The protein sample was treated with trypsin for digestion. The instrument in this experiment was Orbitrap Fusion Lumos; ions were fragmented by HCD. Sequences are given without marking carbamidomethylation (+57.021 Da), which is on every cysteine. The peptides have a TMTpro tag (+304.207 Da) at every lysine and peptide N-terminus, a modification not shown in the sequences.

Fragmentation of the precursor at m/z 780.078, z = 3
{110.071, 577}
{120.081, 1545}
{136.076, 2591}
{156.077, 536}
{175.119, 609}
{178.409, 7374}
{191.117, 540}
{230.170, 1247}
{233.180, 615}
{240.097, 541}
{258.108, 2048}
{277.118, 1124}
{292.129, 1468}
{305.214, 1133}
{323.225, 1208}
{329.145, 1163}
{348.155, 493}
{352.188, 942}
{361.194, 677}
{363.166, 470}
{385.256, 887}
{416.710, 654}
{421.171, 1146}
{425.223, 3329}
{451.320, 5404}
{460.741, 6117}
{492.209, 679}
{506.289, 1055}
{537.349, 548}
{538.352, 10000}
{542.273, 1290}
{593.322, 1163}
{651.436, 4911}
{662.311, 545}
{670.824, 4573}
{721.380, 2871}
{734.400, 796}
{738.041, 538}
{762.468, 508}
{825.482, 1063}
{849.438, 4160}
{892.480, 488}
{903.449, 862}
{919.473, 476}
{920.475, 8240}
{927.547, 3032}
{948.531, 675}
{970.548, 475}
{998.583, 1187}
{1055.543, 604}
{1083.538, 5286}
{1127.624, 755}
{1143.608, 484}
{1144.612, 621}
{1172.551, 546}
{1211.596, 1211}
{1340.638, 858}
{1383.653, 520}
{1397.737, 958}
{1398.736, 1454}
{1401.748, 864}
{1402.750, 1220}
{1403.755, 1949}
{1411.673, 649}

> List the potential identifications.
SNSQQAYQEAFEISK
How sure: near certain

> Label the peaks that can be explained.
451.320: y1, 538.352: y2, 651.436: y3, 927.547: y5, 998.583: y6, 1127.624: y7, 506.289: b2, 593.322: b3, 721.380: b4, 849.438: b5, 920.475: b6, 1083.538: b7, 1211.596: b8, 1340.638: b9, 1411.673: b10, 762.468: y4-H2O, 903.449: b6-NH3, 892.480: a6, 1055.543: a7, 240.097: internal-QE-H2O, 258.108: internal-QE, 277.118: internal-FE, 292.129: internal-YQ, 329.145: internal-QEA, 348.155: internal-EAF, 363.166: internal-QAY, 421.171: internal-YQE, 492.209: internal-AYQE, 120.081: immonium F, 136.076: immonium Y, 305.214: cleaved tag